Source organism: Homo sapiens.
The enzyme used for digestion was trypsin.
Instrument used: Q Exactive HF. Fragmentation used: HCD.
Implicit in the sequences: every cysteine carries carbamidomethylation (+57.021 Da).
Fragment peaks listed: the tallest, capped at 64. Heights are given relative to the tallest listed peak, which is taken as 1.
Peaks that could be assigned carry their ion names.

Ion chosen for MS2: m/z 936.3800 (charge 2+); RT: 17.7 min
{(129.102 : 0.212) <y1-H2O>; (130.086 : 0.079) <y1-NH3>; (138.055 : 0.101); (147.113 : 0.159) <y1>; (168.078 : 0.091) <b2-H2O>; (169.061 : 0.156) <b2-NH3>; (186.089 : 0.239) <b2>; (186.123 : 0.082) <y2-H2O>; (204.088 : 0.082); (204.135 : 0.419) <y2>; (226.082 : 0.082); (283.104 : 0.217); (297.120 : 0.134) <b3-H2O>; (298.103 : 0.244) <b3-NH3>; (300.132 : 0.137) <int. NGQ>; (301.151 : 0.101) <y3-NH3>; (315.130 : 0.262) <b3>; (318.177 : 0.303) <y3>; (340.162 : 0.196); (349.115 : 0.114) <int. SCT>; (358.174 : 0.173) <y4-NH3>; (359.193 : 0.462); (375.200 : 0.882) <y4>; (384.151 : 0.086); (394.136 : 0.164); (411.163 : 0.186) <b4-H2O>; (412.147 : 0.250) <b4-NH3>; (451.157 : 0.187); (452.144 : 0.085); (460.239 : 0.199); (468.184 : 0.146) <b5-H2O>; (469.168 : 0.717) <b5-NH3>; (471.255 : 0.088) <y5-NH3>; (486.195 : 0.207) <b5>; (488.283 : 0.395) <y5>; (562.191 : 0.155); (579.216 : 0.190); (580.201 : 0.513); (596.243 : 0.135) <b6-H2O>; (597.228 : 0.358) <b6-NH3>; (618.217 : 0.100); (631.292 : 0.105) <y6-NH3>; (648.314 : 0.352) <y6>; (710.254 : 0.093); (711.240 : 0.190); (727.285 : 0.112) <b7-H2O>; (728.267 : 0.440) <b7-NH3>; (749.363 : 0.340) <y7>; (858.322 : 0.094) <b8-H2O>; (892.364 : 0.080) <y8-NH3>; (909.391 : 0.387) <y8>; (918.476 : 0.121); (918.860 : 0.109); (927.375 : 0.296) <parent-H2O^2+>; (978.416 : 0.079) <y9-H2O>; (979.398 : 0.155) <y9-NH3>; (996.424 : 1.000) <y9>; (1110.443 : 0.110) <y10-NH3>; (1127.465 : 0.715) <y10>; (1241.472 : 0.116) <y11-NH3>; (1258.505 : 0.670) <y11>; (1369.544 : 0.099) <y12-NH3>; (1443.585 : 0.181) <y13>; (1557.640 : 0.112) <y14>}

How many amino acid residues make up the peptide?
Its length is 17 residues.

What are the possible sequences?
- QGENGQMMSCTCLGNGK | 99%

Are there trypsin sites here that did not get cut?
None were missed.

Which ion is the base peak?
The annotation at m/z 996.424 is y9, which stands for the last 9 residues (SCTCLGNGK), charge 1+.

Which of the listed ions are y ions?
y1, y2, y3, y4, y5, y6, y7, y8, y9, y10, y11, y13 and y14.